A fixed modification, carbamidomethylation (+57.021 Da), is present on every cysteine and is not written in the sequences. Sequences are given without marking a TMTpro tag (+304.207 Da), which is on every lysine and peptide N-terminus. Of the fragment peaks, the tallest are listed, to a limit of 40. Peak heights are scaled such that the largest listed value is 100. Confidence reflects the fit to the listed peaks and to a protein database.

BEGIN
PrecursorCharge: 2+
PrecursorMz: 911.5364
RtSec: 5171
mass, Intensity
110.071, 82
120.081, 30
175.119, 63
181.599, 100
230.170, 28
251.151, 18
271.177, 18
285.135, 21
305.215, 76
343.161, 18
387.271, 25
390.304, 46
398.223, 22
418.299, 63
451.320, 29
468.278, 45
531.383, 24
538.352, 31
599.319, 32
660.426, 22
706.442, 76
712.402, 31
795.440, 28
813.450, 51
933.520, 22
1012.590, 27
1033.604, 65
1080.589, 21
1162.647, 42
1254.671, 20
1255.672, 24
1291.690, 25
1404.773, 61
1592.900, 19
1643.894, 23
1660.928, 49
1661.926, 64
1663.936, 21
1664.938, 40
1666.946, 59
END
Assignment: ILEEGSFLLEVLR (0.99)
Formula: C78[13C]7H141N17[15N]2O24
Calculated monoisotopic mass: 1821.0572 Da
Precursor error: +0.6 ppm
Explained intensity: 39%
Protein match: Cytochrome P450 2F2 (Cyp2f2, P33267)
Location: 146-158
Species: Mus musculus
Observed mass: 1821.058 Da
Peak identities: 175.12 y1 | 387.27 y3 | 1033.60 y9 | 1162.65 y10 | 1291.69 y11 | 1404.77 y12 | 418.30 b1 | 531.38 b2 | 660.43 b3 | 933.52 b6 | 1080.59 b7 | 271.18 y2-NH3 | 390.30 a1 | 120.08 immonium F | 305.22 tag ion

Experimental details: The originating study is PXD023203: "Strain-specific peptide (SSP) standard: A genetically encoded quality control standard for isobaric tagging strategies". This sample is of Mus musculus origin. enzyme=trypsin. Acquisition: HCD on Orbitrap Eclipse.